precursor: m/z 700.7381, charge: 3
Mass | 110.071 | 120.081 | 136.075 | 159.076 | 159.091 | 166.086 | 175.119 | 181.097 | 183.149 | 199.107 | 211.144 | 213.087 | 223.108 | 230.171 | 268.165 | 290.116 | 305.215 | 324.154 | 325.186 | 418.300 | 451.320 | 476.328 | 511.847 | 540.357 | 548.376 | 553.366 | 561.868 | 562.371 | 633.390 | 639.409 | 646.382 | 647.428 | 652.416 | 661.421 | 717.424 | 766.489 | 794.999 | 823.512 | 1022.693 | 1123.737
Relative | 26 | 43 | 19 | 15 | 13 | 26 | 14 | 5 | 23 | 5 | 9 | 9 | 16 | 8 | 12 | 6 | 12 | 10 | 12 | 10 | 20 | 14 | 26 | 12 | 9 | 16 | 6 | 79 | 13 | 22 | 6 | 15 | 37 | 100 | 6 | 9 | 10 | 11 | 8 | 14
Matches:
* [TMTpro]-K[TMTpro]LTATPTPLGGMTGF (very high, 99%)
Chemical formula: C83[13C]14H160N18[15N]4O26S
Monoisotopic mass: 2099.1946 Da
Mass error: -1.0 ppm
Share of listed intensity explained: 71%
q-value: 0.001
Protein match: Splicing factor 3B subunit 1 (SF3B1, O75533)
Cleavage: one end was not made by the enzyme
Residues the ladder does not order: K1-T3, P6-T7, P8-L9
Fragment annotation:
b7^2	661.42
b5^2	562.37
Imm-F	120.08
b7-H2O^2	652.42
y1	166.09
b4^2	511.85
int(PL-CO)	183.15
b5-H2O^2	553.37
y2	223.11
int(TG)	159.08
b5	1123.74
b3^2	476.33
whole tag	305.22
int(PLG)	268.17
int(PLGG)	325.19
b11^2	823.51
y3	324.15
b10^2	795.00
int(PL)	211.14
b9^2	766.49
b4	1022.69
int(GMT)	290.12
int(TP)	199.11
int(TP-H2O)	181.10

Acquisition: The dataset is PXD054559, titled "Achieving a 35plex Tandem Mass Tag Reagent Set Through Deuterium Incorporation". Sample from Homo sapiens. Proteolysis was carried out with trypsin. MS2 fragmentation method: HCD.